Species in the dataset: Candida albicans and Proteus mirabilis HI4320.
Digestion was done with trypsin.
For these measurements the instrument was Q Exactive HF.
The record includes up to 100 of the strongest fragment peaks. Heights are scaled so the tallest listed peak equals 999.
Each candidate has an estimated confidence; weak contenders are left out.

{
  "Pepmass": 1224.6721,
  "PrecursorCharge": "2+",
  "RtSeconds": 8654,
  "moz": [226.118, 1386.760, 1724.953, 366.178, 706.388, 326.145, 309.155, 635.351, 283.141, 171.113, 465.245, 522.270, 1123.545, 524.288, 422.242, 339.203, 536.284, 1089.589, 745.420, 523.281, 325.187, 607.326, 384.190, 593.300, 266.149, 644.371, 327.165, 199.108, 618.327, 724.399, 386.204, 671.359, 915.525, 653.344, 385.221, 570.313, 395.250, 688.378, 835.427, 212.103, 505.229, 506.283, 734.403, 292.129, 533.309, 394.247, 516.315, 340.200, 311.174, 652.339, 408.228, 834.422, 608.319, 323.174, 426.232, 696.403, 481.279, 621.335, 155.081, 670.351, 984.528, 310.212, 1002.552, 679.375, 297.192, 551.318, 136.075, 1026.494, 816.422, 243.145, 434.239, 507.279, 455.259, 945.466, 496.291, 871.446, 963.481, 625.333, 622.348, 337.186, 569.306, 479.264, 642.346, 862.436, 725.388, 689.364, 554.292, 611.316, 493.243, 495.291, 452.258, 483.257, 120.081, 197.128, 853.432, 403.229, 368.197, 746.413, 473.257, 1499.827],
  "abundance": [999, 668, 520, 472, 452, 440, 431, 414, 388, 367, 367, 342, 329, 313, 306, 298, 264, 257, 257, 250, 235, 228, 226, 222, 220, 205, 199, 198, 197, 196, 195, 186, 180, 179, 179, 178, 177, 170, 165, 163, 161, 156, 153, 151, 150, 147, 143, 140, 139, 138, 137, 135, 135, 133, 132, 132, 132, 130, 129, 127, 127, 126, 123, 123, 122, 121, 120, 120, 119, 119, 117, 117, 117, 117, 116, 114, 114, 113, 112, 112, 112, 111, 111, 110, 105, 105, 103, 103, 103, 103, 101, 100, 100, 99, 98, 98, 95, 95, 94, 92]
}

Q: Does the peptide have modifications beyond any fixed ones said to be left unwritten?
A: Negative.

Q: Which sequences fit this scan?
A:
  GPQTVAGLPQIPTVSSGLTQIQQK | almost certain, 99%

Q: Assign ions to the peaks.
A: 155.081 (b_2), 283.141 (b_3), 309.155 (int(PQT-H2O)), 327.165 (int(PQT)), 339.203 (int(LPQ)), 366.178 (b_4-H2O), 384.190 (b_4), 385.221 (y_3-H2O), 386.204 (y_3-NH3), 403.229 (y_3), 426.232 (int(PQTV)), 455.259 (a_5), 465.245 (b_5-H2O), 483.257 (b_5), 516.315 (y_4), 536.284 (b_6-H2O), 554.292 (b_6), 593.300 (b_7-H2O), 611.316 (b_7), 644.371 (y_5), 696.403 (a_8), 706.388 (b_8-H2O), 724.399 (b_8), 745.420 (y_6), 915.525 (y_8), 1002.552 (y_9), 1089.589 (y_10), 1386.760 (y_13), 1499.827 (y_14), 1724.953 (y_16)

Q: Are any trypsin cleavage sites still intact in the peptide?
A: Zero.

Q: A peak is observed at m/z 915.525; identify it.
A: m/z 915.525 is y_8: the last 8 residues (GLTQIQQK), charge 1+.